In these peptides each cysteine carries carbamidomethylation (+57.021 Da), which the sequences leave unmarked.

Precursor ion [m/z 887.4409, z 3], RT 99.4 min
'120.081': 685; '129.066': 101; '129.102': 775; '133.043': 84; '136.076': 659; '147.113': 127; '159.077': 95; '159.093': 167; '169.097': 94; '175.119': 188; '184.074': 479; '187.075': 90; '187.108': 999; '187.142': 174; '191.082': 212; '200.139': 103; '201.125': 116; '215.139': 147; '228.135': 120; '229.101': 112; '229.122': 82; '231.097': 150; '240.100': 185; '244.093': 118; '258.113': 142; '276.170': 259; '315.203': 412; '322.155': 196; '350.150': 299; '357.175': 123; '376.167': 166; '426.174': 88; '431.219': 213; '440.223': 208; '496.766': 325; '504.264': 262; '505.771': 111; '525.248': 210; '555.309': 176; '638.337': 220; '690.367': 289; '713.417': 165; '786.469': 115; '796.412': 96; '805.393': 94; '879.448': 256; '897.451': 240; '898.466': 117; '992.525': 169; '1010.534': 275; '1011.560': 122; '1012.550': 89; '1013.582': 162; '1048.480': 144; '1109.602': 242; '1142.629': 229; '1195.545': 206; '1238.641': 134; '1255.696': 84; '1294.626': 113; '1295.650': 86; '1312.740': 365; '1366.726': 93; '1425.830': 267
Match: CPPAVIGTTLVEQVFNEDPMFKPA (0.99)
Mods: only the fixed ones
Chemical formula: C120H186N28O36S2
Matched intensity: 41%
Protein: Cystatin fetuin-B-type domain-containing protein (A0A8P4G3X5)
Protein positions: 484-507
Protein's organism: Dicentrarchus labrax
Precursor neutral mass: 2659.301 Da
Peptide ends: one end was not made by the enzyme
Stretches of unproven order: C1-A4, G7-T8, N16-E17, P19-F21, P23-A24
Marked peaks: imm(F) 120.081, a1 133.043, y2-H2O 169.097, y2 187.108, y3 315.203, VEQ internal 357.175, PMF internal 376.167, b4 426.174, PMFK internal 504.264, b5 525.248, b6 638.337, y6 690.367, b8 796.412, y7 805.393, b9-H2O 879.448, b9 897.451, b10-H2O 992.525, b10 1010.534, y9 1048.480, b11 1109.602, y10 1195.545, b12 1238.641, y11 1294.626

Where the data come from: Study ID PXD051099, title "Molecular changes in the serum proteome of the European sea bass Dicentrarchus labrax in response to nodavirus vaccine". Sample: Dicentrarchus labrax. Sample conditions: material: blood serum. Peptides were generated by digestion with trypsin. The peptides were measured on Orbitrap Exploris 480.